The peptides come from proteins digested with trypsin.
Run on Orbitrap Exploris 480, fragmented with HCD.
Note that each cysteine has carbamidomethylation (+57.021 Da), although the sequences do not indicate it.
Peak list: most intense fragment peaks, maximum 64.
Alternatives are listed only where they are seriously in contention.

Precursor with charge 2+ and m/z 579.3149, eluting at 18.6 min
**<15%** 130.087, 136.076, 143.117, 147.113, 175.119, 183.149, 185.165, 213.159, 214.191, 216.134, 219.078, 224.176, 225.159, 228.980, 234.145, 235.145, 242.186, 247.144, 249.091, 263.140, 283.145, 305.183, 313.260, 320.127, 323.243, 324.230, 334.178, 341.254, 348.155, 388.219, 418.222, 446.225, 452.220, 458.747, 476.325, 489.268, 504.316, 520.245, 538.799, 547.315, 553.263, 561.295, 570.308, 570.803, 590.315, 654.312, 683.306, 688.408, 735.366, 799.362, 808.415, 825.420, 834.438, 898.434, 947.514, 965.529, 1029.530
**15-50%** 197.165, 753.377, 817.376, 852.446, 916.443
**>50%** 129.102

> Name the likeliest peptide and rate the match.
KIVYTTM[+15.9949]ASK 0.99

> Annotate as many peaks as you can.
147.113 y1; 234.145 y2; 305.183 y3; 452.220 y4; 553.263 y5; 654.312 y6; 817.376 y7; 916.443 y8; 1029.530 y9; 242.186 b2; 341.254 b3; 504.316 b4; 129.102 y1-H2O; 130.087 y1-NH3; 216.134 y2-H2O; 388.219 y4-CH4SO; 489.268 y5-CH4SO; 590.315 y6-CH4SO; 753.377 y7-CH4SO; 799.362 y7-H2O; 852.446 y8-CH4SO; 898.434 y8-H2O; 965.529 y9-CH4SO; 224.176 b2-H2O; 225.159 b2-NH3; 323.243 b3-H2O; 324.230 b3-NH3; 688.408 b6-H2O; 418.222 b7-H2O++; 947.514 b9-CH4SO; 214.191 a2; 313.260 a3; 476.325 a4; 547.315 precursor-CH4SO++; 570.308 precursor-H2O++; 570.803 precursor-NH3++; 185.165 int(IV-CO); 213.159 int(IV); 219.078 int(M[+15.9949]A); 235.145 int(VY-CO); 249.091 int(TM[+15.9949]); 263.140 int(VY); 320.127 int(TM[+15.9949]A); 136.076 immonium Y

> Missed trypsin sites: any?
Cleavage was missed after K1, for a total of 1.

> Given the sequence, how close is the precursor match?
Calc. m/z 579.3154, error -0.8 ppm.

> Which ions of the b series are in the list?
b2, b3 and b4.